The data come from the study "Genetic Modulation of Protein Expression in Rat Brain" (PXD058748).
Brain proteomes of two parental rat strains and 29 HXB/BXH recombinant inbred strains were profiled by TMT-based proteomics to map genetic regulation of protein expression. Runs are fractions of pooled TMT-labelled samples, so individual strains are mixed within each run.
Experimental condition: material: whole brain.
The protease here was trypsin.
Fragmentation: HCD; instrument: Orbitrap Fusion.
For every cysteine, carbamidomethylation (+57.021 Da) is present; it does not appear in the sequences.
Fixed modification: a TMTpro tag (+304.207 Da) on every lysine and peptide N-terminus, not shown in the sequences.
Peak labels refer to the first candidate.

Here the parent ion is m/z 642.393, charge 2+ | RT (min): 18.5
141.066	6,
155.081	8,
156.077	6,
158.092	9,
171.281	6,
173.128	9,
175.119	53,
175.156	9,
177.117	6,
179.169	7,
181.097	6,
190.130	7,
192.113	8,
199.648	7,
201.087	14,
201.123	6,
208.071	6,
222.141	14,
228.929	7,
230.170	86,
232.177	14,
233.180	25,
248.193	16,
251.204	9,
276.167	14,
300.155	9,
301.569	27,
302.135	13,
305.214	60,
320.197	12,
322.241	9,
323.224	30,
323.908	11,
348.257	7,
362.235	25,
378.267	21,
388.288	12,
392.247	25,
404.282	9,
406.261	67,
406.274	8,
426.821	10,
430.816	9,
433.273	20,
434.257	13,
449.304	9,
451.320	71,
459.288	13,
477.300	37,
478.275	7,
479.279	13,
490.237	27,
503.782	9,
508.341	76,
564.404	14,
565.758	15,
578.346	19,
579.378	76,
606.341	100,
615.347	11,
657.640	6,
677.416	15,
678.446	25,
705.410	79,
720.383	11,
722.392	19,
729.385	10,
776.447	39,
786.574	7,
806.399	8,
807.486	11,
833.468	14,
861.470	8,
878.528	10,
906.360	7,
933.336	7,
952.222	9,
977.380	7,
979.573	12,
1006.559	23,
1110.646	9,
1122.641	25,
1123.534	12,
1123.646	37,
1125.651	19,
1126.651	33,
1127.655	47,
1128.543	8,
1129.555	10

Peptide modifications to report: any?
The answer is no.

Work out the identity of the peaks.
y(1) 451.320, y(2) 508.341, y(3) 579.378, y(4) 678.446, y(5) 807.486, y(6) 878.528, b(1) 406.261, b(2) 477.300, b(3) 606.341, b(4) 705.410, b(5) 776.447, b(6) 833.468, b(2)-H2O 459.288, a(1) 378.267, a(2) 449.304, a(3) 578.346, a(4) 677.416, AEV internal 300.155, intact tag 305.214

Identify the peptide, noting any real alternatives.
* TAEVAGK (very strong)

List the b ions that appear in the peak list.
b1, b2, b3, b4, b5 and b6.

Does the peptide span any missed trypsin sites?
None present.

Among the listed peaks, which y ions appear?
y1, y2, y3, y4, y5 and y6.

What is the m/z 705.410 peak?
m/z 705.410 is labelled b(4), which refers to the first 4 residues (TAEV), charge 1+.